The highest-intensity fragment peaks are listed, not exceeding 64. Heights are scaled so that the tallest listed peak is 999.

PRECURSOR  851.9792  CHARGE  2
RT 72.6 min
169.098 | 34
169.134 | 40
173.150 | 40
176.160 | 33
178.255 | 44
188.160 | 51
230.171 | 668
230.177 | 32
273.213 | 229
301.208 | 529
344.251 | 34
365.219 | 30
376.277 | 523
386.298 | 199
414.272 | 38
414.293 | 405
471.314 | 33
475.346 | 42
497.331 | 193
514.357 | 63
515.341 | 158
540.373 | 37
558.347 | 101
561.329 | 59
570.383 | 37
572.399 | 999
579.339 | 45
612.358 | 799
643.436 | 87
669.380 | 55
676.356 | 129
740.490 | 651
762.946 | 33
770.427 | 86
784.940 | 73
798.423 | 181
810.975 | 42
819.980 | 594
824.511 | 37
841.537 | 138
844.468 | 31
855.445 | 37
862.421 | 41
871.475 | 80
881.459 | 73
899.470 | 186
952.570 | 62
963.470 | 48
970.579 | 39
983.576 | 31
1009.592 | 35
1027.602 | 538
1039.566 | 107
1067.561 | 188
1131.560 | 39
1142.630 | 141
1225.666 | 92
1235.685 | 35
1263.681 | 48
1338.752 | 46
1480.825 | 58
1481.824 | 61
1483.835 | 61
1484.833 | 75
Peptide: (tmt)-ALM(ox)N(deam)GETPAPVK(tmt) (toss-up); alternatively (tmt)-AIM(ox)N(deam)GETPAPVK(tmt) (toss-up)
Measured neutral mass: 1701.944 Da
Identified fragments (first sequence): 169.10: internal PA; 230.17: intact tag; 273.21: a1; 301.21: b1; 365.22: internal PAPV; 376.28: y1; 386.30: a2; 414.29: b2; 475.35: y2; 497.33: b3-CH4SO; 561.33: b3; 572.40: y3; 612.36: b4-CH4SO; 643.44: y4; 669.38: b5-CH4SO; 676.36: b4; 740.49: y5; 798.42: b6-CH4SO; 819.98: precursor-CH4SO++; 824.51: y6-NH3; 841.54: y6; 862.42: b6; 899.47: b7-CH4SO; 952.57: y7-H2O; 963.47: b7; 970.58: y7; 1009.59: y8-H2O; 1027.60: y8; 1067.56: b9-CH4SO; 1131.56: b9; 1142.63: y9; 1225.67: y10-CH4SO; 1263.68: b11-CH4SO; 1338.75: y11-CH4SO

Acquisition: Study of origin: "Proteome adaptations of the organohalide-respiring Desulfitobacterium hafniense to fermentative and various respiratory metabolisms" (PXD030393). Material from Desulfitobacterium hafniense DCB-2 was analysed. The sample: strain: DCB-2; material: cells; extract: OFF-Gel peptide fraction; fraction: 01. Enzyme: trypsin. Spectra were acquired by HCD fragmentation; the instrument was Orbitrap Fusion Lumos.